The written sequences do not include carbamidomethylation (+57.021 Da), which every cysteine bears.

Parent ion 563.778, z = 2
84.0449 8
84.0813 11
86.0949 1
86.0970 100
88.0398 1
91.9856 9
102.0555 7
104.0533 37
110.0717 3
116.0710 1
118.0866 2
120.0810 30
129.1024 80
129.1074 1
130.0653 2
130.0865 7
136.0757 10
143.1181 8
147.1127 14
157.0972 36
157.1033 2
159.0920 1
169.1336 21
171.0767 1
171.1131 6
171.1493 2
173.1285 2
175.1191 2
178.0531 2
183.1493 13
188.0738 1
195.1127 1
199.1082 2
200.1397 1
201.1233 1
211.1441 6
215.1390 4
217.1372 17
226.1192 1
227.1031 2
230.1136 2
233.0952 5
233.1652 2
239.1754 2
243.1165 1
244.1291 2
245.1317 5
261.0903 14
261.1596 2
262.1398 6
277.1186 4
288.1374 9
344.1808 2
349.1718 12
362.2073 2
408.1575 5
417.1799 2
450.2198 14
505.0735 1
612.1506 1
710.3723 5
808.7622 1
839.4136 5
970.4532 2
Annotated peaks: immonium E-H2O = 84.0449; immonium K-NH3 = 84.0813; immonium L/I = 86.0970; immonium D = 88.0398; immonium E = 102.0555; immonium M = 104.0533; immonium F = 120.0810; a1 = 129.1024; y1-NH3 = 130.0865; y1 = 147.1127; b1 = 157.0972; internal LT = 215.1390; internal ME-CO = 233.0952; internal FL-CO = 233.1652; y2-H2O = 244.1291; internal ME = 261.0903; internal FL = 261.1596; y2 = 262.1398; internal EF = 277.1186; b2 = 288.1374; y3 = 349.1718; internal FLT = 362.2073; internal MEF = 408.1575; b3 = 417.1799; y4 = 450.2198; y6 = 710.3723; y7 = 839.4136; y8 = 970.4532
Peptide call: [+43.0058]-LMEFLTSDK
Conf.: good
PTMs: carbamylation on the N-terminus
Chemical formula: C49H79N11O17S
Intensity explained: 75%
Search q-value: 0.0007
Observed mass: 1125.541 Da

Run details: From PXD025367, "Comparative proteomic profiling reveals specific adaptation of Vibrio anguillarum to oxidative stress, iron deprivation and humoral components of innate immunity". Taxonomy: Vibrio anguillarum. enzyme=trypsin. Spectra were recorded on Q Exactive using HCD fragmentation.